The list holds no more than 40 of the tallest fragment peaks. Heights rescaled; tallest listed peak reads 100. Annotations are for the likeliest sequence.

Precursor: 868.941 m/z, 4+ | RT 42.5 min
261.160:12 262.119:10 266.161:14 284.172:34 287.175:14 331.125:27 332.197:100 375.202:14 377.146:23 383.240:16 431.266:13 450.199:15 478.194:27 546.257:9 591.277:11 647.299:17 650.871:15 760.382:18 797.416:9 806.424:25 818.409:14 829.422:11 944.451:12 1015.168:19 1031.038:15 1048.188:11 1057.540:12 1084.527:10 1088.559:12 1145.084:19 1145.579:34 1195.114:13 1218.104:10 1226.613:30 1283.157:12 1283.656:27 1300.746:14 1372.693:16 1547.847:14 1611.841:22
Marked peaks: 261.160 (internal FI) | 262.119 (internal NF) | 266.161 (y(2)-H2O) | 284.172 (y(2)) | 331.125 (internal TDN) | 332.197 (b(3)) | 375.202 (internal NFL) | 377.146 (internal DNF) | 383.240 (y(3)) | 431.266 (b(4)) | 478.194 (internal TDNF) | 797.416 (y(14)-H2O^2) | 806.424 (y(14)^2) | 829.422 (y(7)) | 944.451 (y(8)) | 1031.038 (y(18)^2) | 1057.540 (y(9)) | 1145.084 (y(20)^2) | 1145.579 (y(20)^2 13C) | 1218.104 (y(21)-NH3^2) | 1226.613 (y(21)^2) | 1283.157 (y(22)^2) | 1283.656 (y(22)^2 13C) | 1547.847 (y(14)-CH4SO) | 1611.841 (y(14))
Best match: AFIVTDNFLYNNGYTKPITDKLDEM[Oxidation]GIVHK
Reliability: 0.90
Mods: oxidation on M25
Monoisotopic mass: 3471.7384 Da
Explained intensity: 72%
Backbone bonds with an ion: 12 of 29
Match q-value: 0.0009
Source protein: Aldehyde-alcohol dehydrogenase (Cthe_0423, A3DCI2)
Protein's organism: Acetivibrio thermocellus
Precursor neutral mass: 3471.735 Da

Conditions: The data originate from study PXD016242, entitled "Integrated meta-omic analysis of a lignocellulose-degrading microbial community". The sample: organism: SEM1b microbial consortium (Ruminiclostridium thermocellum, Coprothermobacter proteolyticus, Methanothermobacter thermautotrophicus and others); material: cells from culture; medium: spruce cellulose medium; time: 38 h. Enzymatic digestion was performed using trypsin. MS2 spectra: HCD, acquired on Q Exactive.